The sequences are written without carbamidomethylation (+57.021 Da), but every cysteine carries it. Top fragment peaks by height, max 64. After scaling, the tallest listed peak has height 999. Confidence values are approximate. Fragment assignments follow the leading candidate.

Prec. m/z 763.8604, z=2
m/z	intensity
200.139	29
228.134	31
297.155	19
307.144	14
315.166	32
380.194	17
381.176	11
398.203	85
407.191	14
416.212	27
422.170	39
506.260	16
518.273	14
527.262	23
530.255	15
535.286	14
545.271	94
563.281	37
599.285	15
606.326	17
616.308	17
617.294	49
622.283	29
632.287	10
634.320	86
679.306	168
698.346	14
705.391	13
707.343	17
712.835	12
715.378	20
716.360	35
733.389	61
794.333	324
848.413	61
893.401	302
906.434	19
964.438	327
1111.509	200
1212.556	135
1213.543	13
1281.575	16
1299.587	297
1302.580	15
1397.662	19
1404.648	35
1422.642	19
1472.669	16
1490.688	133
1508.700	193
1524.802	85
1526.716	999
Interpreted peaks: 307.144: y2 +CK, 422.170: y3 +D, 622.283: y4 +K[+72.0211], 679.306: y5 +G, 794.333: y6 +D, 893.401: y7 +V, 964.438: y8 +A, 1111.509: y9 +F, 1212.556: y10 +T, 1299.587: y11 +S, 228.134: b2 +NL, 315.166: b3 +S, 416.212: b4 +T, 563.281: b5 +F, 634.320: b6 +A, 733.389: b7 +V, 848.413: b8 +D, 1281.575: y11-H2O, 297.155: b3-H2O, 398.203: b4-H2O, 545.271: b5-H2O, 616.308: b6-H2O, 617.294: b6-NH3, 715.378: b7-H2O, 716.360: b7-NH3, 200.139: a2, 535.286: a5, 606.326: a6, 705.391: a7, 1526.716: p, 407.191: int(STFA)
Call: NLSTFAVDGK[+72.0211]DCK
How sure: likely, 75%

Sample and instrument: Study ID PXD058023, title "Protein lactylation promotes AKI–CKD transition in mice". Organism: Mus musculus. Experimental condition: material: kidney. Proteins were subjected to digestion with trypsin. Note that the instrument was timsTOF Pro. The software merged each recognised isotope cluster into one peak at charge 1.